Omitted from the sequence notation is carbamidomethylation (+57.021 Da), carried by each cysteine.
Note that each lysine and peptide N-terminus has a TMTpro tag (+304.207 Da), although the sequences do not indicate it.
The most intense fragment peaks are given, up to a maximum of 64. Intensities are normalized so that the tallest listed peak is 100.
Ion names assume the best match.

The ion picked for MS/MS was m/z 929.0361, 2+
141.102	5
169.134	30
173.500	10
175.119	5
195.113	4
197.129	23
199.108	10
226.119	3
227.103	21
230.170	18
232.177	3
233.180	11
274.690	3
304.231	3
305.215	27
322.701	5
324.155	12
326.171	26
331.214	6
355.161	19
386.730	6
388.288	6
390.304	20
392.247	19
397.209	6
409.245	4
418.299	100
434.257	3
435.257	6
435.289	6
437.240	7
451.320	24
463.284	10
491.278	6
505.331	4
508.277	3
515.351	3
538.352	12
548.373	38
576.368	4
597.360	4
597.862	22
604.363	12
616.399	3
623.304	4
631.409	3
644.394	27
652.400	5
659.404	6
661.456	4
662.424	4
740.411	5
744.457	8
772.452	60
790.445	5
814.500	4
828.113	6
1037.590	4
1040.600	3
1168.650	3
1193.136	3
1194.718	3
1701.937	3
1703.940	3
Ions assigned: y(1) = 451.320, y(2) = 538.352, y(4) = 740.411, b(1) = 392.247, b(2) = 463.284, b(4) = 659.404, b(5) = 790.445, a(2) = 435.289, a(4) = 631.409, cleaved tag = 305.215
Top candidate: SAPVMLTLSDSK [strong, 90%]
Modified residues: only the fixed ones | Theoretical neutral mass: 1856.0574 Da | Explained intensity: 16% | Bonds covered: 7 of 11 | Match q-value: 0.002 | Species: Rattus norvegicus | Measured neutral mass: 1856.058 Da

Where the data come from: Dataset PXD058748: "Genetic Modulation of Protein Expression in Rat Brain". The specimen is from Rattus norvegicus. Experimental condition: material: whole brain. Protease used: trypsin. Which instrument and fragmentation? Orbitrap Fusion and HCD.